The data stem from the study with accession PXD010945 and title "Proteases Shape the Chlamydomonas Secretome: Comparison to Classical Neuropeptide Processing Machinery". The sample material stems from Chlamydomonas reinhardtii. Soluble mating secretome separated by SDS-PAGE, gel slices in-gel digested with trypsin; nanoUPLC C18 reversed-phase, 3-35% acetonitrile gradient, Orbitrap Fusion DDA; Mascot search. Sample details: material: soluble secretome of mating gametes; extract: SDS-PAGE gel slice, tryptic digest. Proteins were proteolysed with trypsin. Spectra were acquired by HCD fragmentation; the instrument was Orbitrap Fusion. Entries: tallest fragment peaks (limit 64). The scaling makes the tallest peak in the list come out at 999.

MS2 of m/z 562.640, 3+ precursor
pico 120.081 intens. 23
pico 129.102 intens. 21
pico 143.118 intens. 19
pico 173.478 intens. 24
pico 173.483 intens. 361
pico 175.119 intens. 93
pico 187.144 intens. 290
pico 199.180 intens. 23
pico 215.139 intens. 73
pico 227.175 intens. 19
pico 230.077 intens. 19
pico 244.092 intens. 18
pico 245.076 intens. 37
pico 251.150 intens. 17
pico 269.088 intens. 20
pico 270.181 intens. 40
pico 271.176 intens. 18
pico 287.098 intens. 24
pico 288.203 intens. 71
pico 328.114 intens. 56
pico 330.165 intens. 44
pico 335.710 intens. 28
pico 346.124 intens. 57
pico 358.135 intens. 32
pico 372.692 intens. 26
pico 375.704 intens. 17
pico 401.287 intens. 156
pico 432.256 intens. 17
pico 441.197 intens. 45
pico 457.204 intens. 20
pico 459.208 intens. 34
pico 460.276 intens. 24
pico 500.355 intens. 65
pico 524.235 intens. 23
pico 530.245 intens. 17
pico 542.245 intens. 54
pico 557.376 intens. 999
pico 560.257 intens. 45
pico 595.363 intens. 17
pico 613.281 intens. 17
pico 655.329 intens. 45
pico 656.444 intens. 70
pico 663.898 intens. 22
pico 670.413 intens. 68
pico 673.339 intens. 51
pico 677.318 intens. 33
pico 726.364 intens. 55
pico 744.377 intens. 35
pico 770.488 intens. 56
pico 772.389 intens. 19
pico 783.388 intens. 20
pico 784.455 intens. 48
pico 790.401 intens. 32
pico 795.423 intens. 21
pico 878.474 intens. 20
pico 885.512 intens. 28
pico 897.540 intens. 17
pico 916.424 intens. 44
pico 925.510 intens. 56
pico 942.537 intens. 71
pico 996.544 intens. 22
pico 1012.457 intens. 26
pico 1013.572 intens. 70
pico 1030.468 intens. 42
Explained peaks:
- 557.376: y5
- 187.144: a2
- 401.287: y3
- 175.119: y1
- 215.139: b2
- 942.537: y9
- 288.203: y2
- 1013.572: y10
- 656.444: y6
- 500.355: y4
- 346.124: DET internal
- 925.510: y9-NH3
- 770.488: y7
- 328.114: DET-H2O internal
- 726.364: b7-H2O
- 542.245: b5-H2O
- 673.339: b6
- 655.329: b6-H2O
- 560.257: b5
- 441.197: b4-H2O
- 330.165: b3
- 916.424: b9
- 1030.468: b10
- 270.181: GVL internal
- 245.076: DE internal
- 744.377: b7
- 459.208: b4
- 358.135: AGDN internal
- 885.512: y8
- 1012.457: b10-H2O
- 287.098: GDN internal
- 199.180: LL-CO internal
- 996.544: y10-NH3
- 783.388: b8-H2O
- 227.175: LL internal
- 230.077: DN internal
- 271.176: y2-NH3
- 244.092: AGD internal
Hits: {"TLDETLAGDNVGVLLR": "near certain"}
Modified residues: none
Elemental formula: C72H124N20O26
Theoretical neutral mass: 1684.8996 Da
Explained intensity: 76%
Species: Chlamydomonas reinhardtii
Observed mass: 1684.898 Da
Order not shown by the fragments: T1-L2